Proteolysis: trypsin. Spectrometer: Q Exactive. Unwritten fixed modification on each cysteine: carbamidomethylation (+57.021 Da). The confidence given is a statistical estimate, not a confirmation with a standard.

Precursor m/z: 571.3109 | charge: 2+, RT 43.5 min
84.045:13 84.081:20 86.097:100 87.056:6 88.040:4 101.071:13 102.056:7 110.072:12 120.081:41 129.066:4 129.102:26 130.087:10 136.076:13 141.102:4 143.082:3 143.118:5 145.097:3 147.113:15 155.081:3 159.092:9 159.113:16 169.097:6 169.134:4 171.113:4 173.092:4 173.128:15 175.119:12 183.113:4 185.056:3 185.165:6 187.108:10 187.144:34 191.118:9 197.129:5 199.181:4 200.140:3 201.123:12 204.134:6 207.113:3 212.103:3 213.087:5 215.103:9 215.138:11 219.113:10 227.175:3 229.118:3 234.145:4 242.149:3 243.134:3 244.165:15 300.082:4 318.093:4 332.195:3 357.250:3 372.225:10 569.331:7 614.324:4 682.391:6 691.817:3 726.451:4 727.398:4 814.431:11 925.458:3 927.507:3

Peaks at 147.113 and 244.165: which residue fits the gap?
That is a gap of 97.052, so it matches proline (P) (residue mass 97.053).

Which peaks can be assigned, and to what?
- 147.113: y1
- 244.165: y2
- 357.250: y3
- 569.331: y5
- 727.398: y7
- 814.431: y8
- 927.507: y9
- 215.103: b2
- 129.102: y1-H2O
- 130.087: y1-NH3
- 187.108: a2
- 84.081: immonium K-NH3
- 86.097: immonium L/I
- 88.040: immonium D

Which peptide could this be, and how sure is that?
VDISSAPDLPK (confidence 99%)

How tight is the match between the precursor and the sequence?
theoretical_mz=571.3086; error=+4.0 ppm.